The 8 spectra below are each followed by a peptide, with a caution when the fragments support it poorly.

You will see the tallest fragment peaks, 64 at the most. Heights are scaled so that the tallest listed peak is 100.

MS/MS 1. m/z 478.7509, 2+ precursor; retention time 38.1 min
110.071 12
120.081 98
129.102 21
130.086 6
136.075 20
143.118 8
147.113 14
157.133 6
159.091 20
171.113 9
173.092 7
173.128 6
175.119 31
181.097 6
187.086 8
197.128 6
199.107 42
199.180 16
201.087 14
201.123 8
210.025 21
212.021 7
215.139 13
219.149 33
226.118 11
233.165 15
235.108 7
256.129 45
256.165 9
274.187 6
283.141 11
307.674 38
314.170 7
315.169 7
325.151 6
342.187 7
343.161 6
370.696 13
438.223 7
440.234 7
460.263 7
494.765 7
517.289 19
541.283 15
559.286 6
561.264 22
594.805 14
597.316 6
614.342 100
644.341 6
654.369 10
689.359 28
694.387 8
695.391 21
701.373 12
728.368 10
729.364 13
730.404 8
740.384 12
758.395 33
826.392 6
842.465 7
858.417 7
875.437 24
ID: [Formyl]-VAGSPGWVR
ID confidence: 85%
Not ruled out: something unlisted (15%)
Elemental formula: C43H65N13O12
Protein match: Amino acid transporter heavy chain SLC3A2 (SLC3A2, P08195)
Peak annotations:
imm(W) 159.09
a2 171.11
y1 175.12
b2-18 181.10
b2 199.11
b3 256.13
y2 274.19
y5^2+ 307.67
b4-18 325.15
y6-18^2+ 342.19
b4 343.16
y7-18^2+ 370.70
y3 460.26
y4 517.29
y5-17 597.32
y5 614.34
y6 701.37
y7-18 740.38
y7 758.40

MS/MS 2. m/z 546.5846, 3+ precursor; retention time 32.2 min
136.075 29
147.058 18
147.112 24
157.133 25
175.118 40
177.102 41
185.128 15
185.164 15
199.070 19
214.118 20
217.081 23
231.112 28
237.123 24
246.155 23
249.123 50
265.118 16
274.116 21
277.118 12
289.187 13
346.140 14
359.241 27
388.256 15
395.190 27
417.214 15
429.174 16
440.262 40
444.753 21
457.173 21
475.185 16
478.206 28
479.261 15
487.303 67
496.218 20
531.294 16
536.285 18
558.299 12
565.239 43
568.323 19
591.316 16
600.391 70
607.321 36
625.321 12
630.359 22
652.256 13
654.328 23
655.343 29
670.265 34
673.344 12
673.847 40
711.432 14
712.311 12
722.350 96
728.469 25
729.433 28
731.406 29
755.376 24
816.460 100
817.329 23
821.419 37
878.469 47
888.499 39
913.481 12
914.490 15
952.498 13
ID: unidentified

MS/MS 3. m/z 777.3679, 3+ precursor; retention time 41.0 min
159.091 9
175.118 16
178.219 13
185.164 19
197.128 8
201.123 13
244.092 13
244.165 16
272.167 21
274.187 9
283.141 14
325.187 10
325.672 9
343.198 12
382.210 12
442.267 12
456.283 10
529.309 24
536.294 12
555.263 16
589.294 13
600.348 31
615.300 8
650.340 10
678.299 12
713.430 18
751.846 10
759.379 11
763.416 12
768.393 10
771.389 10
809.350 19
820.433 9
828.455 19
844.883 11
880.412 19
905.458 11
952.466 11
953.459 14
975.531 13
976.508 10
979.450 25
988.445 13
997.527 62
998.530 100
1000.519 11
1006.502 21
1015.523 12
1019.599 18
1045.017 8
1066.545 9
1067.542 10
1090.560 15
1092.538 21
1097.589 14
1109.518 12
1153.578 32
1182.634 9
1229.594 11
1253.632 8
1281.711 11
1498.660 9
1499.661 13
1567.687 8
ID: REHINLGC[Propionamide]DMDFDIAGPSIR
ID confidence: 40%
Not ruled out: something unlisted (60%)
Peak annotations:
y1 175.12
b5^2+ 325.67
b6^2+ 382.21
y5 529.31
b4 536.29
b9^2+ 555.26
y6 600.35
b5 650.34
b11^2+ 678.30
y7 713.43
b6 763.42
b13^2+ 809.35
b7 820.43
y8 828.46
y9 975.53
y10 1090.56
b9 1109.52
y14 1567.69

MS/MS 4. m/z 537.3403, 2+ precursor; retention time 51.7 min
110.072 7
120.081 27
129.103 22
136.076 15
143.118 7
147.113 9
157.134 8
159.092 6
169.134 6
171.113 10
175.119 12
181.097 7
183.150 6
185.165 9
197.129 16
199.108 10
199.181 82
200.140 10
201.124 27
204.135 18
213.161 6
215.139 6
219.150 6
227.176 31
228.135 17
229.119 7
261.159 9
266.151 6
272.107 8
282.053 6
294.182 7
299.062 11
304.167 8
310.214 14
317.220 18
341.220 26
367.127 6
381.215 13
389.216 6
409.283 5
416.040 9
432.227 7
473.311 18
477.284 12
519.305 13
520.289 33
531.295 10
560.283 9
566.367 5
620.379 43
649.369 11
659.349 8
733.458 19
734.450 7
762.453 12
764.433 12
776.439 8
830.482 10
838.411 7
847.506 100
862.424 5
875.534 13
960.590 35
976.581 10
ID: LLVKC[Carbamidomethyl]LSLK
ID confidence: 45%
Not ruled out: LILNYPK[Methyl]AK (10%); something unlisted (45%)
Peak annotations, assuming the first:
y1-18 129.10
y1 147.11
a2 199.18
b2 227.18
y7-17 830.48
y7 847.51
y8 960.59

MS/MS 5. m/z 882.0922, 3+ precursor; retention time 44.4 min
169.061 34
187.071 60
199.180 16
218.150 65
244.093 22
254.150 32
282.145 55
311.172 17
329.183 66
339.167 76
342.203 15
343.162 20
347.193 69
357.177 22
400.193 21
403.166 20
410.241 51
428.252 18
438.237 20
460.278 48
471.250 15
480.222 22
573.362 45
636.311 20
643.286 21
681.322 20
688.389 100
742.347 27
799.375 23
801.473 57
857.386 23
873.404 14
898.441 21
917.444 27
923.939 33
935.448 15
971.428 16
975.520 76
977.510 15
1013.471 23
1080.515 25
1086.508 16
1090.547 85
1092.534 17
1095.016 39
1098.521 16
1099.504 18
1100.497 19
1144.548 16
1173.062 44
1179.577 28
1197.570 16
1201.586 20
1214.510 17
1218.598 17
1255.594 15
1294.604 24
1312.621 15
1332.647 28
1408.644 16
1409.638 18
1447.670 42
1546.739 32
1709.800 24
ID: EGLGVNEVHYVDNQDC[Propionamide]IDLIEAK
ID confidence: 90%
Elemental formula: C113H178N30O41S
Protein match: Unconventional myosin-VI (MYO6, Q9UM54)
Peak annotations:
b2-18 169.06
b2 187.07
y2 218.15
internal NE 244.09
b3-18 282.15
y3-18 329.18
b4-18 339.17
internal IDL 342.20
internal VNE 343.16
y3 347.19
b4 357.18
internal DC[Propionamide]I 403.17
b5-18 438.24
y4 460.28
internal NEVH 480.22
y5 573.36
b7-18 681.32
y6 688.39
y7 801.47
b9-18 917.44
y15^2+ 923.94
b9 935.45
y8 975.52
b10-18 1080.52
y18-17^2+ 1086.51
y9 1090.55
y18^2+ 1095.02
b10 1098.52
y19^2+ 1144.55
y20^2+ 1173.06
b11-18 1179.58
y10-17 1201.59
y10 1218.60
b12-18 1294.60
b12 1312.62
y11 1332.65
b13-18 1408.64
b13-17 1409.64
y12 1447.67
y13 1546.74
y14 1709.80

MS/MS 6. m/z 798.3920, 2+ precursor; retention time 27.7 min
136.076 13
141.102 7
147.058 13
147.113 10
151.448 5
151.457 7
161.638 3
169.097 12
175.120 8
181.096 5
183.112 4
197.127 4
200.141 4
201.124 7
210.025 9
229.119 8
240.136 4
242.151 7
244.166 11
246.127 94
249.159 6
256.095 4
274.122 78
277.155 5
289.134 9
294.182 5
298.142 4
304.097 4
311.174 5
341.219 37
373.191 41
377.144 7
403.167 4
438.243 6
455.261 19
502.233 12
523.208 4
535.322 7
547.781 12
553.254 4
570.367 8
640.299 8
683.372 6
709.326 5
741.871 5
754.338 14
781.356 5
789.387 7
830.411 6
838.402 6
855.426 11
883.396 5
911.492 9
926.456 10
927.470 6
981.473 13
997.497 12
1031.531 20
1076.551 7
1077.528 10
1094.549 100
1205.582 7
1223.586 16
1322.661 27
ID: C[Propionamide]VVEPAAGDLDNPPK
ID confidence: 70%
Not ruled out: something unlisted (30%)
Peak annotations:
internal PA-28 141.10
a1 147.06
y1 147.11
internal PA 169.10
internal VE-28 201.12
internal VE 229.12
internal PAA 240.14
y2 244.17
a2 246.13
b2 274.12
internal EPA 298.14
y3 341.22
b3 373.19
y4 455.26
b4 502.23
y11^2+ 547.78
y6 683.37
precursor-18^2+ 789.39
y8-17 838.40
y8 855.43
y9 926.46
y10 997.50
y11-17 1077.53
y11 1094.55
y12-18 1205.58
y12 1223.59
y13 1322.66

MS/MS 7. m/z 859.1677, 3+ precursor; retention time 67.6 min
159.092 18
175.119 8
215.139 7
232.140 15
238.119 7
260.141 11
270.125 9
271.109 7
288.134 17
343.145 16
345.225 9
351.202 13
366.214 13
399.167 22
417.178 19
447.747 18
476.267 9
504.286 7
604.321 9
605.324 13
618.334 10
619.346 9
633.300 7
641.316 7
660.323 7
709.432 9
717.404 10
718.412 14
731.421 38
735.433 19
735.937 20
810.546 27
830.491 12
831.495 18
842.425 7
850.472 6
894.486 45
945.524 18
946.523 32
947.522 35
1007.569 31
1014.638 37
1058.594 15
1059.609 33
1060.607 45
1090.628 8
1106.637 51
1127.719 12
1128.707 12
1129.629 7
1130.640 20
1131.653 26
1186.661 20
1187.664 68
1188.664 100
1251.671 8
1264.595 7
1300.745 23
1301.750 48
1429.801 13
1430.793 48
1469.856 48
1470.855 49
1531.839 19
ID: HAQPALLYLVPAC[Propionamide]IGFPVLVALAK
ID confidence: 40%
Not ruled out: something unlisted (60%)
Peak annotations:
internal PAC[Propionamide] 343.15
b7^2+ 366.21
b8^2+ 447.75
b9^2+ 504.29
b6 618.33
internal PAC[Propionamide]IGF 660.32
b7 731.42
y14^2+ 735.43
y14^2+ isotope 735.94
y8 810.55
b8 894.49
b9 1007.57
y10 1014.64
b10 1106.64
y11 1127.72
b11-17 1186.66
y14 1469.86
y14 isotope 1470.86

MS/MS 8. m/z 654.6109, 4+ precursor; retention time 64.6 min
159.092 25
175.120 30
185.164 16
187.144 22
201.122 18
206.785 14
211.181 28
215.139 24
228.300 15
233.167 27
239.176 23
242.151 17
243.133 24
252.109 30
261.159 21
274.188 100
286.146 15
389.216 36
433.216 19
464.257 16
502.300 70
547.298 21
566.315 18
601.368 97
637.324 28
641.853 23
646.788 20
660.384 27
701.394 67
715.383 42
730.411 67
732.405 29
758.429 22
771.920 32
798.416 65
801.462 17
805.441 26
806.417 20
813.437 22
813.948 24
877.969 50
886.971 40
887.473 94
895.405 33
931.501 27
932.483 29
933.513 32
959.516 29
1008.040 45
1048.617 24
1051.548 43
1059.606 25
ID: NHLVTLPEAIH[Carbamidomethyl]FLTEIEVLDVR
ID confidence: 50%
Not ruled out: NHLVTLPE[Carbamidomethyl]AIHFLTEIEVLDVR (25%); something unlisted (25%)
Peak annotations, assuming the first:
y1 175.12
internal TL-28 187.14
internal VT 201.12
internal TL 215.14
internal FL-28 233.17
internal EI 243.13
b2 252.11
internal FL 261.16
y2 274.19
y3 389.22
b4 464.26
y4 502.30
b5-18 547.30
y5 601.37
b11^2+ 641.85
b6-18 660.38
b12^2+ 715.38
y6 730.41
b7-17 758.43
b13^2+ 771.92
b14-18^2+ 813.44
b14-17^2+ 813.95
b15-18^2+ 877.97
b15^2+ 886.97
b8-17 887.47
b17^2+ 1008.04

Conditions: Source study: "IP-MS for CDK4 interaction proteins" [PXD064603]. The material is from Homo sapiens. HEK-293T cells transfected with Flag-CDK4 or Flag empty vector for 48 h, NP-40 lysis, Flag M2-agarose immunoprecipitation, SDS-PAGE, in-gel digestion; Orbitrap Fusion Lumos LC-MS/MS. Recorded for this sample: strain: HEK-293T; material: cells; genotype: Flag-CDK4 overexpression; treatment: anti-Flag immunoprecipitation; time: 48 h after transfection; extract: Flag M2-agarose pull-down, SDS-PAGE. Proteins were proteolysed with trypsin. For these measurements the instrument was Orbitrap Fusion Lumos and fragmentation was done by HCD.